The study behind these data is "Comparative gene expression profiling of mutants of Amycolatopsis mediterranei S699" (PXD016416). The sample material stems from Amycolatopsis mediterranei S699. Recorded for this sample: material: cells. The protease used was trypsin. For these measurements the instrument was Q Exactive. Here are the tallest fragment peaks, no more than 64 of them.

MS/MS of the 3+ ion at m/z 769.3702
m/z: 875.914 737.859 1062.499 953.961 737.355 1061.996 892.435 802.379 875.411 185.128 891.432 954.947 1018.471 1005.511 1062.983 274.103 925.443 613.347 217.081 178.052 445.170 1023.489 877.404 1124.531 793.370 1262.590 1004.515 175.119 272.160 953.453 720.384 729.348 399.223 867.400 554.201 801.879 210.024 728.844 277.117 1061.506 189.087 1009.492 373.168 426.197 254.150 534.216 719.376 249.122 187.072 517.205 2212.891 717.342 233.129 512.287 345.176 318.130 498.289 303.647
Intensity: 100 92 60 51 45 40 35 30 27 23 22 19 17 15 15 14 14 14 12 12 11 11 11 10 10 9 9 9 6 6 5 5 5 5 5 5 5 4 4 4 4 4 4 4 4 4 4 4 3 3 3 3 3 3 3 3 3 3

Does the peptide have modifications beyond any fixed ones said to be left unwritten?
No, nothing to report.

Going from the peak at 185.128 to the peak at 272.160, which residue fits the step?
Taking the difference yields 87.032, in agreement with serine (S), residue mass 87.032.

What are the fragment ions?
y1 = 175.119, b2 = 185.128, b3-H2O = 254.150, b3 = 272.160, internal SEG = 274.103, y5 = 613.347, y13-NH3²⁺ = 728.844, y13-NH3²⁺+i = 729.348, y13²⁺ = 737.355, y14-NH3²⁺ = 793.370, y14²⁺ = 801.879, y15²⁺ = 875.411, b17²⁺ = 925.443, y17²⁺ = 953.453, b18²⁺ = 953.961, y19²⁺ = 1061.506

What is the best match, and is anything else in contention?
ALSEGVFEPYTSPEADRGPQR
Match confidence: 0.99
Lower-ranked matches: -

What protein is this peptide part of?
Thiamine ABC transporter periplasmic protein (RAM_41315, A0A9R0P5P1), residues 96 to 116.

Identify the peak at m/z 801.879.
m/z 801.879 is y14²⁺: the last 14 residues (EPYTSPEADRGPQR), charge 2+.

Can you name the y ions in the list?
y1, y5, y13, y14, y15, y17 and y19.

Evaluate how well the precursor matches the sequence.
A theoretical m/z of 769.3731 puts the error at -3.8 ppm.